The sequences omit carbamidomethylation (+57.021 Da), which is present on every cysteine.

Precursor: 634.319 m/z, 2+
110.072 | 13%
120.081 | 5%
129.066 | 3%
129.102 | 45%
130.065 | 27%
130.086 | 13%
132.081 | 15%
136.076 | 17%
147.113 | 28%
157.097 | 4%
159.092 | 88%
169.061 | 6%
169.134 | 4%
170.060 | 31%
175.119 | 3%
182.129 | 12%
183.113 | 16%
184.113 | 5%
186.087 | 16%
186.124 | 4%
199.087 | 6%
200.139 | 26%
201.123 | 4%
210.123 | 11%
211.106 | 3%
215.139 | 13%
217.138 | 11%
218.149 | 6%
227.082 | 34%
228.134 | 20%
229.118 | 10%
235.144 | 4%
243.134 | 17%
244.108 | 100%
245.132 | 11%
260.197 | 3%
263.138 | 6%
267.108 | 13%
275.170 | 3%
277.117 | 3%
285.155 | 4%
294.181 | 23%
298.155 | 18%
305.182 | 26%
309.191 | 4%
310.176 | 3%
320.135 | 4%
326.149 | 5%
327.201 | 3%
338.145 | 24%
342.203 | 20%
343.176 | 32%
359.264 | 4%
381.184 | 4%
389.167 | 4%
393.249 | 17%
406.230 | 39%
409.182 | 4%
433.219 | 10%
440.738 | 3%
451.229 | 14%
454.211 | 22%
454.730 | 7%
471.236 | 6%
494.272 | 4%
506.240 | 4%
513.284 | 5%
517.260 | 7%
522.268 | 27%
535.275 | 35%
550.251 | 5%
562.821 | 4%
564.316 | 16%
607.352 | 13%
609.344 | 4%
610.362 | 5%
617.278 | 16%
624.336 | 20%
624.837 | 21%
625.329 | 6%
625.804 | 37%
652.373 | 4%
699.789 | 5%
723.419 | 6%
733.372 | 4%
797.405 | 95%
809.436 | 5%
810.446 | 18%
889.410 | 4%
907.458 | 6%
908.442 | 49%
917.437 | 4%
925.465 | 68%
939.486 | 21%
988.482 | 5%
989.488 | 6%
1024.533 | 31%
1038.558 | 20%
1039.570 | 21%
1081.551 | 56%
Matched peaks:
  147.113 y1 +K
  218.149 y2 +A
  305.182 y3 +S
  406.230 y4 +T
  535.275 y5 +E
  797.405 y7 +YV
  925.465 y8 +Q
  1024.533 y9 +V
  1081.551 y10 +G
  244.108 b2 +WG
  343.176 b3 +V
  471.236 b4 +Q
  733.372 b6 +YV
  129.102 y1-H2O
  130.086 y1-NH3
  200.139 y2-H2O
  201.123 y2-NH3
  517.260 y5-H2O
  907.458 y8-H2O
  908.442 y8-NH3
  454.211 b4-NH3
  617.278 b5-NH3
  625.804 precursor-NH3 2+
  157.097 internal-GV
  211.106 internal-VE-H2O
  228.134 internal-VQ
  229.118 internal-VE
  235.144 internal-YV-CO
  263.138 internal-YV
  285.155 internal-GVQ
  389.167 internal-ETSA
  136.076 imm(Y)
  159.092 imm(W)
Proposed sequence: WGVQYVETSAK - very high
Chemical formula: C58H86N14O18
Monoisotopic mass: 1266.6245 Da
Bond coverage: 9 of 10
Protein: Ras-related protein Ral-B (RALB, P11234)
Protein positions: 150-160
Precursor neutral mass: 1266.623 Da

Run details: Sample origin: Homo sapiens. The experiment used HCD for fragmentation.